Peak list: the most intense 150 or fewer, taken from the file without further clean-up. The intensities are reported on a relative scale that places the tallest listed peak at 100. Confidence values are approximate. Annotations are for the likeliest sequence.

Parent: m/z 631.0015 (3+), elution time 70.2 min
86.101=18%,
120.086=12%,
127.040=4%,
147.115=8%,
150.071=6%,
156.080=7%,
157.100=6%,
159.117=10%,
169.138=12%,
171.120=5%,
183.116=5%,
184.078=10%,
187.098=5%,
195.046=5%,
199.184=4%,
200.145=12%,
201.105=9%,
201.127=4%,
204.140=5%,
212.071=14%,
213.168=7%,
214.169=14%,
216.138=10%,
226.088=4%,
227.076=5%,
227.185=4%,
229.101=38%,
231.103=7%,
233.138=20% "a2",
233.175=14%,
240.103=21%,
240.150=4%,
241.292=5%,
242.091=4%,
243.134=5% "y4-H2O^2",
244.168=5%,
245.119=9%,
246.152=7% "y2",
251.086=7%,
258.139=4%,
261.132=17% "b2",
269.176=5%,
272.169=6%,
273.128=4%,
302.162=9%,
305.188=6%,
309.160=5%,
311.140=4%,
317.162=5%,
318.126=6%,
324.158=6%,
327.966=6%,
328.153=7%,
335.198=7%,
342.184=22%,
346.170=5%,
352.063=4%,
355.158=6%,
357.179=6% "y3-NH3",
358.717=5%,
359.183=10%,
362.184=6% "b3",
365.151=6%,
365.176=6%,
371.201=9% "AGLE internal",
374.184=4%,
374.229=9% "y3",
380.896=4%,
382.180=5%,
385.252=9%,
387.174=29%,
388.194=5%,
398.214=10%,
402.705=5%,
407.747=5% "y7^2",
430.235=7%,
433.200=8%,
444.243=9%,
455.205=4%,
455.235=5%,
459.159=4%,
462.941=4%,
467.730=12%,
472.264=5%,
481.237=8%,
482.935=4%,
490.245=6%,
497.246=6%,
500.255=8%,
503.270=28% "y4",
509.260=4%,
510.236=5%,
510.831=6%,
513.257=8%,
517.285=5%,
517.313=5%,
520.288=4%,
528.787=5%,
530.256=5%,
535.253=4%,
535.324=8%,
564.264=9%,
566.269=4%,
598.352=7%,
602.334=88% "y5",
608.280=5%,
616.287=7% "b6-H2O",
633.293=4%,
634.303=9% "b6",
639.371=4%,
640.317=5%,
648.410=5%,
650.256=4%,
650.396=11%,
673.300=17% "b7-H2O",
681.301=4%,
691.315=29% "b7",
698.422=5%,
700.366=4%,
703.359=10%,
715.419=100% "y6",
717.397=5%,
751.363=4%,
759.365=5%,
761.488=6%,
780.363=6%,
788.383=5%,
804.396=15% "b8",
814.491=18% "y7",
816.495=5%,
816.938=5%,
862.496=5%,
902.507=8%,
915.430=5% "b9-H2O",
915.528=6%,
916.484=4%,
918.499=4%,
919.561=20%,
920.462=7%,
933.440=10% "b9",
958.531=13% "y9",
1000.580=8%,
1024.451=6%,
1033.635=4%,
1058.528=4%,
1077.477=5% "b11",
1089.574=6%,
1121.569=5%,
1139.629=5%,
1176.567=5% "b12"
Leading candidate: M[+15.9949]ITSNAGLEGSVIVEQAR 99%
Formula: C78H135N23O29S
Calculated monoisotopic mass: 1889.9517 Da
Precursor error: +16.4 ppm
Observed mass: 1889.983 Da
Residues the ladder does not order: M1-I2, S4-A6, G10-S11, A17-R18

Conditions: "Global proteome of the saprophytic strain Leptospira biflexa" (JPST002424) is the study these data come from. Enzymatic digestion was performed using trypsin. Note that the instrument was Q Exactive.